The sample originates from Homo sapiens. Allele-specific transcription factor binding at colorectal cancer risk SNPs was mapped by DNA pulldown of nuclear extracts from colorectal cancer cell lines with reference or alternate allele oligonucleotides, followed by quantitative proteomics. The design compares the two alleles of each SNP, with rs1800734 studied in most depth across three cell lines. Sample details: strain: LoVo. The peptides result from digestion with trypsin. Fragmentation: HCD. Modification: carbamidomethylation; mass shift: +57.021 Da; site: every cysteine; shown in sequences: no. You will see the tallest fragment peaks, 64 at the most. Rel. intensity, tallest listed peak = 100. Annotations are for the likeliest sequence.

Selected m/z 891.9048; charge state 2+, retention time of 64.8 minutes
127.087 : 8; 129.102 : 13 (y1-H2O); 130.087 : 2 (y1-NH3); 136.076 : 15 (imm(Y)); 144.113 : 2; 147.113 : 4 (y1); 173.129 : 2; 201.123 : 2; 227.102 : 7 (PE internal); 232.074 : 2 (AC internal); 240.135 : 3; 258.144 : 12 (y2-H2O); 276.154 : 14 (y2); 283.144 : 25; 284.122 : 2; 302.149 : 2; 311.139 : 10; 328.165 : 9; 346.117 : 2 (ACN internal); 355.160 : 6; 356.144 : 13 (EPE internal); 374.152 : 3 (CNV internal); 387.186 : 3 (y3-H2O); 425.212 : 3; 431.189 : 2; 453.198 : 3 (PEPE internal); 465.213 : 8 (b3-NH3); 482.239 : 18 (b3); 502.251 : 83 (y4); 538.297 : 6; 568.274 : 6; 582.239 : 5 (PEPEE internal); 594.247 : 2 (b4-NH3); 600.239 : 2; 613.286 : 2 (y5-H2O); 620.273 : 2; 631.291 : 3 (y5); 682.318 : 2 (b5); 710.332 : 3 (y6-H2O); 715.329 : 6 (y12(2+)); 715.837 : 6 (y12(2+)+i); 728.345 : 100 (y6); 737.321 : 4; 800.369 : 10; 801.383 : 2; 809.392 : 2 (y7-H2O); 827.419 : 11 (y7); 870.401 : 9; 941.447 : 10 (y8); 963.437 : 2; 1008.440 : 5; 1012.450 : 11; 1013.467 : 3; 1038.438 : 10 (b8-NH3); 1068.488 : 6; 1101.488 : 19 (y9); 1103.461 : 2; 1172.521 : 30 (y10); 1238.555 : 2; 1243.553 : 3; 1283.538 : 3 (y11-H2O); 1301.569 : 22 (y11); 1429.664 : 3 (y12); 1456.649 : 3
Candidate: [+43.0058]-YFKEACNVPEPEEK
Chance of being right: 0.99
Modified residues: carbamylation on the N-terminus; Formula: C78H115N19O27S; Calculated monoisotopic mass: 1781.7931 Da; Matched intensity: 74%; Bonds covered: 11 of 13; Protein: Ras GTPase-activating-like protein IQGAP2 (IQGAP2, Q13576); Organism: Homo sapiens; Observed mass: 1781.795 Da; Order taken from the database: Y1-F2, P11-E12